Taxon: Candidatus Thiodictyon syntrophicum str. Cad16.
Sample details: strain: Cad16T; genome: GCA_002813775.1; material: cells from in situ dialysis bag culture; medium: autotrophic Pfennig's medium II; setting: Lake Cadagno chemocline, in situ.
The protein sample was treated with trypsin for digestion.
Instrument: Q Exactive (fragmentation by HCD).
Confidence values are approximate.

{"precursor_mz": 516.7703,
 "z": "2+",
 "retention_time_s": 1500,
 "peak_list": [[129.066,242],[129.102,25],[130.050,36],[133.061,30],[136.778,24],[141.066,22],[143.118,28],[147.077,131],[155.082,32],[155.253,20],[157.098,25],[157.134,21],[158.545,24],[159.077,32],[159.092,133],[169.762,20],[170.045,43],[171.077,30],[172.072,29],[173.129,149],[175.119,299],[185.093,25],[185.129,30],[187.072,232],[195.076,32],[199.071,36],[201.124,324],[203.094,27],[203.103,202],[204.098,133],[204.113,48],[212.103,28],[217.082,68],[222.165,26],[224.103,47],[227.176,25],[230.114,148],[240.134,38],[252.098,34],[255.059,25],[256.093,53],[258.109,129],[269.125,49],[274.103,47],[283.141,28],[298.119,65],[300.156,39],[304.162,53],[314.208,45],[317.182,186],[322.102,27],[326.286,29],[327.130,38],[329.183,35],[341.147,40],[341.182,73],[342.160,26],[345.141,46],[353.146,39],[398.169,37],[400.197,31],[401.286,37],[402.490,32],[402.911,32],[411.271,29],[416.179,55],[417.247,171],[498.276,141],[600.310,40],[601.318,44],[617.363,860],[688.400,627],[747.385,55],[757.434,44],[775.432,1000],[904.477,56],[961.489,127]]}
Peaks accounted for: 175.12 [y1]; 304.16 [y2]; 417.25 [y3]; 617.36 [y5]; 688.40 [y6]; 775.43 [y7]; 904.48 [y8]; 961.49 [y9]; 129.07 [b2]; 258.11 [b3]; 345.14 [b4]; 416.18 [b5]; 327.13 [b4-H2O]; 398.17 [b5-H2O]; 230.11 [a3]; 141.07 [int SA-H2O]; 159.08 [int SA]; 173.13 [int VT-CO]; 187.07 [int GE]; 199.07 [int ES-H2O]; 201.12 [int VT]; 217.08 [int ES]; 256.09 [int GES-H2O]; 274.10 [int GES]; 314.21 [int VTL]
Peptide call: AGESAVTLER
Estimated confidence: high
Alternatives: none close
Mods: none
Precursor mass error: +1.3 ppm
Cleavages seen: 8 of 9
From protein: Chlorophyllide reductase subunit Z (THSYN_31105, A0A2K8UIL4)
Species: Candidatus Thiodictyon
Order not fixed by the main ion series: V6-T7